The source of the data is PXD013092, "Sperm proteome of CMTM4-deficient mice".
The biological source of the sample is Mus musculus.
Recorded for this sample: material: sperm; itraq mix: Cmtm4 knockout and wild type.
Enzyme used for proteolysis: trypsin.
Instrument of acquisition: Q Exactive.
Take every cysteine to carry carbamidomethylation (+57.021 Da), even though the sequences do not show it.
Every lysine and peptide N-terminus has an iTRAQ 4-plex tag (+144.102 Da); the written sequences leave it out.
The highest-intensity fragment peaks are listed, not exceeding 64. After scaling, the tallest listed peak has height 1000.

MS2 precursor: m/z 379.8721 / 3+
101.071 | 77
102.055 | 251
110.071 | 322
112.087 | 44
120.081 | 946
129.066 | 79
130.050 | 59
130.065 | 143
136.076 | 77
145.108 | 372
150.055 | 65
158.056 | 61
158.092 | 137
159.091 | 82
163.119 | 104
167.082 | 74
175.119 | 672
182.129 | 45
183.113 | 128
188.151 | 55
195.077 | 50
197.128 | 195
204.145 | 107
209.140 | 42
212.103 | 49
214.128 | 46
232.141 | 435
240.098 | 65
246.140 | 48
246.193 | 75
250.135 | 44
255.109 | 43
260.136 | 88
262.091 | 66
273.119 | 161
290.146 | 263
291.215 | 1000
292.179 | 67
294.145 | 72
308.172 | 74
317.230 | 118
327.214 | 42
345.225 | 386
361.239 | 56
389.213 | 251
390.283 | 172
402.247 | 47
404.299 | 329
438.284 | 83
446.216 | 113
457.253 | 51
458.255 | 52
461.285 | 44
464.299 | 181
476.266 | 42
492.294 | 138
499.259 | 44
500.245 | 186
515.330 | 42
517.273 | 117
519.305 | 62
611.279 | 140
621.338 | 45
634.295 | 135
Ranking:
#1 SLFEQVDR: confident, 99%
Modifications: only the fixed ones
Theoretical neutral mass: 1136.5948 Da
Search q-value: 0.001
Protein's organism: Mus musculus
Measured neutral mass: 1136.594 Da
Explained peaks:
Q immonium	101.071
E immonium	102.055
R-NH3 immonium	112.087
F immonium	120.081
whole tag	145.108
y1-NH3	158.092
y1	175.119
a1	204.145
b1	232.141
y4-H2O^2	250.135
y2-NH3	273.119
y2	290.146
a2	317.230
b2-H2O	327.214
b2	345.225
y3	389.213
a3	464.299
b3	492.294
y4-H2O	499.259
y4-NH3	500.245
y4	517.273
b4	621.338